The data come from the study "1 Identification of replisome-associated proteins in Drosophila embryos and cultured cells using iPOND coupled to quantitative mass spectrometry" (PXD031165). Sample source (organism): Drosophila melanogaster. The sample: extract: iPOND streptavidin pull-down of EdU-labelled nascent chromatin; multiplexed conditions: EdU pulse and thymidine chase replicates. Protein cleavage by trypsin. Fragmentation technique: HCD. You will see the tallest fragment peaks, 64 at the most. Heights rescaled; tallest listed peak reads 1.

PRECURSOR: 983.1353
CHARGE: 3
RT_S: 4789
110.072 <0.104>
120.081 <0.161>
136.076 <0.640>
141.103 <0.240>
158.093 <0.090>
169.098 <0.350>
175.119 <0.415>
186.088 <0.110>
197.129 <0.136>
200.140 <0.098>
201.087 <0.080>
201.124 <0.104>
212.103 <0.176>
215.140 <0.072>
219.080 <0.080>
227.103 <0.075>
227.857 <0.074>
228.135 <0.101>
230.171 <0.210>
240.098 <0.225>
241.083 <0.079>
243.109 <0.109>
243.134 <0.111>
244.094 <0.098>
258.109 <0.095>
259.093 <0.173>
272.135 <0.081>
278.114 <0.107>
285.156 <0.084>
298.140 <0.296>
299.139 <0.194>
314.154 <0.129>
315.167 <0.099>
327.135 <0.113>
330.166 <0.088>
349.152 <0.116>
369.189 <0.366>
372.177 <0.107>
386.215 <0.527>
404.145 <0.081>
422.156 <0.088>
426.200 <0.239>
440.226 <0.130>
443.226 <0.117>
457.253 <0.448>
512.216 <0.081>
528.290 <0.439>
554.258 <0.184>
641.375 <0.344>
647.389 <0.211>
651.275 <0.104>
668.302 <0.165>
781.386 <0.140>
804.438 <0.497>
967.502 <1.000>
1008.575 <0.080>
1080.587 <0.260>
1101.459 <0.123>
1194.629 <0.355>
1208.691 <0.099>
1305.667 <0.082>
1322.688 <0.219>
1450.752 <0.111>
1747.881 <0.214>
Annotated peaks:
- imm(Y), 136.076
- int PA-CO, 141.103
- y1-NH3, 158.093
- int PA, 169.098
- y1, 175.119
- int NA, 186.088
- int VP, 197.129
- int NI-CO, 200.140
- int AE, 201.087
- int SL, 201.124
- int PN, 212.103
- int LE-CO, 215.140
- b2, 219.080
- int NI, 228.135
- int EQ-H2O, 240.098
- int EE-H2O, 241.083
- int QN, 243.109
- int LE, 243.134
- int EQ, 258.109
- int EE, 259.093
- y2-NH3, 272.135
- int YN, 278.114
- int NAV, 285.156
- int PAE, 298.140
- int YY-CO, 299.139
- b3-H2O, 314.154
- int YY, 327.135
- int SLE, 330.166
- int YNA, 349.152
- y3-NH3, 369.189
- int LEE, 372.177
- y3, 386.215
- int EEY-H2O, 404.145
- int EEY, 422.156
- int PAEQ, 426.200
- y4-NH3, 440.226
- y4, 457.253
- int YYNA, 512.216
- y5, 528.290
- int NIYY, 554.258
- y6, 641.375
- int PAEQQN, 668.302
- y7, 804.438
- y8, 967.502
- y9, 1080.587
- b9, 1101.459
- y10, 1194.629
- y11-NH3, 1305.667
- y11, 1322.688
- y12, 1450.752
- y15, 1747.881
Best hit: MSLEEYYNAVPAEQQNIYYLAAPNR, 99%
Elemental formula: C132H195N33O42S
Share of listed intensity explained: 87%
Bonds covered: 14 of 24
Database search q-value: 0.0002
Source protein: Heat shock protein 75 kDa, mitochondrial (Trap1, A1Z6L9)
Location: 470-494
Species: Drosophila melanogaster